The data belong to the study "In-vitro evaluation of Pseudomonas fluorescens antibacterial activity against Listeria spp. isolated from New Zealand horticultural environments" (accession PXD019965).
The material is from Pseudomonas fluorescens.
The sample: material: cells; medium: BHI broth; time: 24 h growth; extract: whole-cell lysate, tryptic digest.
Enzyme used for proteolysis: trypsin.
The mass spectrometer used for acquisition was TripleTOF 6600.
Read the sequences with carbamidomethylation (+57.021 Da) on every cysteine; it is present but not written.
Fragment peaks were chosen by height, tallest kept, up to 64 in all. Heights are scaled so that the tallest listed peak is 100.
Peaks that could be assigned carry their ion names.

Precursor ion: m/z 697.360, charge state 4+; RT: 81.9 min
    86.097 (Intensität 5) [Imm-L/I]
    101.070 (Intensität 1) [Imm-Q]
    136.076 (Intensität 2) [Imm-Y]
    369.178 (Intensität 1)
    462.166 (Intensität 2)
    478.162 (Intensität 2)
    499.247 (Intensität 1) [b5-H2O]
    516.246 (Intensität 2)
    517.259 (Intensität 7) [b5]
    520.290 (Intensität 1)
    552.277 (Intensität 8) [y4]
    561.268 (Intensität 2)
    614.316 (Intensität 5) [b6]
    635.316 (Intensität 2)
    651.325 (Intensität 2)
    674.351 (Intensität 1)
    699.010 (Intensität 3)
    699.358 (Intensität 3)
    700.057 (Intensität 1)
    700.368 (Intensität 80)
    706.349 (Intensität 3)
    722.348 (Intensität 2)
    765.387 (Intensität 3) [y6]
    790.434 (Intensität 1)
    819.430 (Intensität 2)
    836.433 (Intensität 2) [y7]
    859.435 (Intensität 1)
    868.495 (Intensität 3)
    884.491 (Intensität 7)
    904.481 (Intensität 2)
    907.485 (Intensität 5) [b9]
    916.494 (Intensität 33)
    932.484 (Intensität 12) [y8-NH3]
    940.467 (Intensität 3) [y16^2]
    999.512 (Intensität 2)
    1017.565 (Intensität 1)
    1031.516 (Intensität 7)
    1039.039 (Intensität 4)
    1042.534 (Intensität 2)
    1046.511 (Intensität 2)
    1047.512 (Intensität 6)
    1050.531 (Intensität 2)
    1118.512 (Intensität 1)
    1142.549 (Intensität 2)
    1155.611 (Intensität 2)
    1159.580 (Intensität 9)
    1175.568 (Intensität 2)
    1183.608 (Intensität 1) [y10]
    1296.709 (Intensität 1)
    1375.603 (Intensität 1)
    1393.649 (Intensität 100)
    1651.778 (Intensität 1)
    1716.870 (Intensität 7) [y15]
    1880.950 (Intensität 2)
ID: KAETSPPPVYPDAHLSFLANVYNQK
Confidence: 90%
Molecular formula: C128H192N32O38
Calculated mass: 2785.4075 Da
Share of listed intensity explained: 17%
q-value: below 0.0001
Observed mass: 2785.411 Da
Residues the ladder does not order: K1-S5, P7-V9, P11-L15, S16-L18, N20-V21, Y22-K25